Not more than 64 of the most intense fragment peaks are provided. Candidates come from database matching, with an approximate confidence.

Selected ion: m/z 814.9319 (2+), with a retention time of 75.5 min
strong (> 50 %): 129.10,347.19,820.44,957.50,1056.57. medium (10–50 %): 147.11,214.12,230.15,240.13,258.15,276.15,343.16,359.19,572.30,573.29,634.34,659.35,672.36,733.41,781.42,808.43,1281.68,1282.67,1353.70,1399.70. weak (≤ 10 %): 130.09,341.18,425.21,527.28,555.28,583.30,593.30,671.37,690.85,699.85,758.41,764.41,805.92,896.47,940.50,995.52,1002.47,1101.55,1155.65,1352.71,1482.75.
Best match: TKEN[Deamidated]VVHSVTSVAEK (0.70); TKENVVHSVTSVAEK isolated at M+1 (0.15)
The 1 Da shift has two readings: isotope or deamidation.
Precursor neutral mass: 1627.849 Da
Interpreted peaks (top candidate): {"957.50": "y9", "129.10": "y1-H2O", "1056.57": "y10", "347.19": "y3", "820.44": "y8", "147.11": "y1", "276.15": "y2", "230.15": "b2", "634.34": "y6", "733.41": "y7", "258.15": "y2-H2O", "1353.70": "b13", "672.36": "b6", "1282.67": "b12", "1399.70": "y13", "359.19": "b3", "573.29": "b5", "805.92": "precursor-H2O++", "995.52": "b9", "1155.65": "y11", "1482.75": "b14", "764.41": "y14++", "130.09": "y1-NH3", "583.30": "b11-H2O++", "555.28": "b5-H2O", "341.18": "b3-H2O"}

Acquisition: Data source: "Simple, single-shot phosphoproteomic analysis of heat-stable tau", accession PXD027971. Organisms in this study: Macaca mulatta and Rattus norvegicus. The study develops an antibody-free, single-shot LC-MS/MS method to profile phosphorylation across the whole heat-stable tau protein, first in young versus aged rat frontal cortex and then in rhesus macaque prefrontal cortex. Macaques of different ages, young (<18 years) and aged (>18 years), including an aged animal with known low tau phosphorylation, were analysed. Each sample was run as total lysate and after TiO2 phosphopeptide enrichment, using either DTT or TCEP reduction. Sample details: material: dorsolateral prefrontal cortex; time: 7 years of age; age group: young; extract: heat-stable fraction, total lysate (unenriched). The proteins were cleaved with trypsin. Instrument: Q Exactive.